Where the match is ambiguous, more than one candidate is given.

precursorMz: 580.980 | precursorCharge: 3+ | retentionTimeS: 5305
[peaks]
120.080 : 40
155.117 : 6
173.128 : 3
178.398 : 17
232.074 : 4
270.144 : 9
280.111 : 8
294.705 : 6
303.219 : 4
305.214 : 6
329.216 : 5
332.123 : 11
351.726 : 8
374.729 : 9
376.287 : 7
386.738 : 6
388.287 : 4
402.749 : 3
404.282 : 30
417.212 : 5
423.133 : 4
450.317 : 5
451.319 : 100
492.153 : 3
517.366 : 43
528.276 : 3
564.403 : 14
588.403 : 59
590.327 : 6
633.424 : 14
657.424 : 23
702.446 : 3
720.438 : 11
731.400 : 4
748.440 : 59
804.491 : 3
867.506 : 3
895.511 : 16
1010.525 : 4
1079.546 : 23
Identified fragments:
- 451.319: y1 +K[TMTpro]
- 564.403: y2 +L
- 731.400: y3 +S[Phospho]
- 404.282: b1 +[TMTpro]-V
- 517.366: b2 +I
- 588.403: b3 +A
- 748.440: b4 +C[Carbamidomethyl]
- 1010.525: b6 +FD
- 633.424: y3-H3PO4
- 374.729: y4-H3PO4^2
- 528.276: y6-H3PO4^2
- 1079.546: b7-H3PO4
- 376.287: a1
- 720.438: a4
- 232.074: int. AC[Carbamidomethyl]
- 423.133: int. C[Carbamidomethyl]FD
- 120.080: imm(F)
- 305.214: whole tag
Candidates, best first: {"[TMTpro]-VIAC[Carbamidomethyl]FDS[Phospho]LK[TMTpro]": "almost certain"}
Molecular formula: C63[13C]14H128N13[15N]4O23PS
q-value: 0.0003
Neutral mass: 1739.918 Da

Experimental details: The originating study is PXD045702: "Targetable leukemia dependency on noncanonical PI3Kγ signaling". Sample source (organism): Homo sapiens. Enzyme used for proteolysis: trypsin. Instrument used: Orbitrap Fusion Lumos. Fragmentation used: HCD.